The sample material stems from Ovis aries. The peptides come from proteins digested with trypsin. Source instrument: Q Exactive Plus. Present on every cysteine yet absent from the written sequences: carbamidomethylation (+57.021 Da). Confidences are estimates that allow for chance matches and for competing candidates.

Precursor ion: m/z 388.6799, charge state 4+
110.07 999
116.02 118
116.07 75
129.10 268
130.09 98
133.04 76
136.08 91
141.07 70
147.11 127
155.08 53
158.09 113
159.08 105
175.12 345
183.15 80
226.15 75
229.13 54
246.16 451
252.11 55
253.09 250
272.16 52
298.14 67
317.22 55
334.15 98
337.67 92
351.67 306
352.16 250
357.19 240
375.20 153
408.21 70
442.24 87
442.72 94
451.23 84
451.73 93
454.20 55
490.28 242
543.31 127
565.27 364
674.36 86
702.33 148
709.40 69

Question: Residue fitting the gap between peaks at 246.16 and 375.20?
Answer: It works out to 129.04, which fits glutamate (E) (residue mass 129.04).

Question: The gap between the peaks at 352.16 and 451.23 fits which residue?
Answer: A residue mass of 99.07, that of valine (V), matches the observed gap of 99.07.

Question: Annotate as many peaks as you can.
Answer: 110.07 Imm-H; 133.04 Imm-C(cam); 158.09 y1-NH3; 175.12 y1; 229.13 y2-NH3; 246.16 y2; 252.11 NH internal; 253.09 b2; 334.15 b3-H2O; 351.67 b6 2+; 352.16 b3; 357.19 y3-H2O; 375.20 y3; 408.21 b7 2+; 442.72 b8-H2O 2+; 451.23 b4; 451.73 b8 2+; 565.27 b5; 702.33 b6

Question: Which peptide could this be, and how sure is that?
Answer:
1) HDVVNHLSCDEAR (confident)

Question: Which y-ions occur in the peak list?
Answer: y1, y2 and y3.

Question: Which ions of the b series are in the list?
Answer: b2, b3, b4, b5, b6, b7 and b8.

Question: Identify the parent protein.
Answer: Sperm acrosome associated 9 (SPACA9, A0AC11BZL4), residues 120 to 132 (shared; other genes: 1).

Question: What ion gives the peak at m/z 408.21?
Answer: m/z 408.21 represents b7 2+, namely the first 7 residues (HDVVNHL), charge 2+.